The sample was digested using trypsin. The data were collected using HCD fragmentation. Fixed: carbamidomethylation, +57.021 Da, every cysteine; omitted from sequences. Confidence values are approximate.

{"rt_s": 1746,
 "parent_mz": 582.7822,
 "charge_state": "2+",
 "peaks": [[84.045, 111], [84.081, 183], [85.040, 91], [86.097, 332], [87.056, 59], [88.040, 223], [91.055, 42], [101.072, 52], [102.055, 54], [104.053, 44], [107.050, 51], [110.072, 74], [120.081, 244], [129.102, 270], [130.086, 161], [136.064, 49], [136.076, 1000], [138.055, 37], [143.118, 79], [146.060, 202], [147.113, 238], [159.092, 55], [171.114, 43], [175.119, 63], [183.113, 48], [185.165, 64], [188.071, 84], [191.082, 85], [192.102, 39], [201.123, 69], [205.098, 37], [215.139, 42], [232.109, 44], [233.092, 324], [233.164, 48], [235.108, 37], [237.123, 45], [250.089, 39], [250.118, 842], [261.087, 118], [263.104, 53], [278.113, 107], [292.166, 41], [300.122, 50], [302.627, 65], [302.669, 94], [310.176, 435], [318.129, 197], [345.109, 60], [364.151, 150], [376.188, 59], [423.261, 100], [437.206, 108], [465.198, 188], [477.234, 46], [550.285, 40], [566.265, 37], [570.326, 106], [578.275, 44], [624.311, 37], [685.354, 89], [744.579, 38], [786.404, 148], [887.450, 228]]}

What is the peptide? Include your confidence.
NYTTDFIYK
Est. probability: 0.99
Not ruled out: n/a

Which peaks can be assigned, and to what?
84.081 is imm(K-17) | 86.097 is imm(L/I) | 87.056 is a(1) | 88.040 is imm(D) | 120.081 is imm(F) | 129.102 is y(1)-18 | 130.086 is y(1)-17 | 136.076 is imm(Y) | 147.113 is y(1) | 235.108 is int DF-28 | 250.118 is a(2) | 261.087 is b(2)-17 | 263.104 is int DF | 278.113 is b(2) | 292.166 is y(2)-18 | 300.122 is int TTD-18 | 310.176 is y(2) | 318.129 is int TTD | 364.151 is int TDF | 376.188 is int DFI | 423.261 is y(3) | 465.198 is int TTDF | 477.234 is int TDFI | 570.326 is y(4) | 685.354 is y(5) | 786.404 is y(6) | 887.450 is y(7)

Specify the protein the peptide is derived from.
ATP-dependent 6-phosphofructokinase (EmuJ_001128600, A0A068YG69), residues 676 to 684.

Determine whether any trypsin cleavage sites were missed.
None.

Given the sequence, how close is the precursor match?
Computed m/z 582.7822, giving 0.0 ppm error.

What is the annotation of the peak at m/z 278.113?
Peak at m/z 278.113, assigned b(2): the first 2 residues (NY), charge 1+.